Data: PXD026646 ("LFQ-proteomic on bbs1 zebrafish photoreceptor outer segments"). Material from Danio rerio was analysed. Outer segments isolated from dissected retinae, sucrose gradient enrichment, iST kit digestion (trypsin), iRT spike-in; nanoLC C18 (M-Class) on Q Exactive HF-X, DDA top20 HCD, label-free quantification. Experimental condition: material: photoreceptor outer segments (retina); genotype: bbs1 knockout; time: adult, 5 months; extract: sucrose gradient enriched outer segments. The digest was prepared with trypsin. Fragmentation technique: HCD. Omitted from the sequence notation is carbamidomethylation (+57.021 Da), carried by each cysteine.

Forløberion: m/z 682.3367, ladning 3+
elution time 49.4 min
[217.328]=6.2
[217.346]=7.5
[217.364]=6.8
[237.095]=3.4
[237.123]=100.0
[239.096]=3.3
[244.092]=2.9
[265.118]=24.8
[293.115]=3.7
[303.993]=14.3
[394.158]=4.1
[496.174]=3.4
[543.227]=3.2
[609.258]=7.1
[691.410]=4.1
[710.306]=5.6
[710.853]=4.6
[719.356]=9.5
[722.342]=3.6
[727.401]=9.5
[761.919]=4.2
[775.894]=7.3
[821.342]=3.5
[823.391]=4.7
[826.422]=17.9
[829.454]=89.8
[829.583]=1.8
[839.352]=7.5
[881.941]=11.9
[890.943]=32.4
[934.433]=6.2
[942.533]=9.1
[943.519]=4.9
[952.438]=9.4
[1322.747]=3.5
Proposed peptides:
1. TYETIDENHIPTNTIQR 0.90
Molecular formula: C87H137N25O32; Theoretical neutral mass: 2043.9861 Da; Mass error: +1.0 ppm; Matched intensity: 73%; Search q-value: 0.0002; Source protein: NADH-ubiquinone oxidoreductase chain 5 (mt-nd5, Q9MIY0); Measured neutral mass: 2043.988 Da; Order not shown by the fragments: T1-Y2, D6-H9, P11-R17
Fragment matches:
237.123  a2
244.092  internal EN
265.118  b2
293.115  internal YE
394.158  b3
496.174  internal DENH
543.227  b9-H2O²⁺
710.853  y12-NH3²⁺
719.356  y12²⁺
775.894  y13²⁺
826.422  y14²⁺
829.454  y7
881.941  y15-H2O²⁺
890.943  y15²⁺
942.533  y8